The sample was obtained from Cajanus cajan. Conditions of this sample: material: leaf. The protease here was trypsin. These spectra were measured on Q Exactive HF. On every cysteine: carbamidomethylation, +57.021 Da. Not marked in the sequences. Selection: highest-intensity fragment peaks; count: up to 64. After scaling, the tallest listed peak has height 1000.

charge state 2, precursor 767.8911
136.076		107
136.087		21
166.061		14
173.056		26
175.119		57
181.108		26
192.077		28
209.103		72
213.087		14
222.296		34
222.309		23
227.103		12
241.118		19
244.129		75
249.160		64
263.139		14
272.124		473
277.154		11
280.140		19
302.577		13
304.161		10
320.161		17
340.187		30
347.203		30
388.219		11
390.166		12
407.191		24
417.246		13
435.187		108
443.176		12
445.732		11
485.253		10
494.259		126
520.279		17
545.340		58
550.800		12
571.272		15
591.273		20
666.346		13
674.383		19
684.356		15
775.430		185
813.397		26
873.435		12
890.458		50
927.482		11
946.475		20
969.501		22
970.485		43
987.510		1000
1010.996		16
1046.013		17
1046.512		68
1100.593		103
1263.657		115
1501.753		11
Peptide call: DGVYIPDTEKLER
ID confidence: very high
Molecular formula: C67H107N17O24
Monoisotopic mass: 1533.7675 Da
Mass error: +0.1 ppm
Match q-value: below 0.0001
Protein: Chlorophyll a-b binding protein, chloroplastic (KK1_023557, A0A151T249)
Location: 161-173
Taxon: Cajanus cajan
Order not fixed by the main ion series: D1-G2
Matched peaks:
136.076		107 <Imm-Y>
136.087		21 <?>
166.061		14 <?>
173.056		26 <b2>
175.119		57 <y1>
181.108		26 <?>
192.077		28 <?>
209.103		72 <?>
213.087		14 <internal PD>
222.296		34 <?>
222.309		23 <?>
227.103		12 <?>
241.118		19 <?>
244.129		75 <a3>
249.160		64 <internal YI-CO>
263.139		14 <internal VY>
272.124		473 <b3>
277.154		11 <internal YI>
280.140		19 <?>
302.577		13 <?>
304.161		10 <y2>
320.161		17 <internal GVY>
340.187		30 <?>
347.203		30 <?>
388.219		11 <y6++>
390.166		12 <?>
407.191		24 <a4>
417.246		13 <y3>
435.187		108 <b4>
443.176		12 <internal PDTE>
445.732		11 <y7++>
485.253		10 <y8-H2O++>
494.259		126 <y8++>
520.279		17 <?>
545.340		58 <y4>
550.800		12 <y9++>
571.272		15 <internal PDTEK>
591.273		20 <?>
666.346		13 <?>
674.383		19 <y5>
684.356		15 <internal PDTEKL>
775.430		185 <y6>
813.397		26 <?>
873.435		12 <y7-NH3>
890.458		50 <y7>
927.482		11 <?>
946.475		20 <?>
969.501		22 <y8-H2O>
970.485		43 <y8-NH3>
987.510		1000 <y8>
1010.996		16 <?>
1046.013		17 <?>
1046.512		68 <?>
1100.593		103 <y9>
1263.657		115 <y10>
1501.753		11 <?>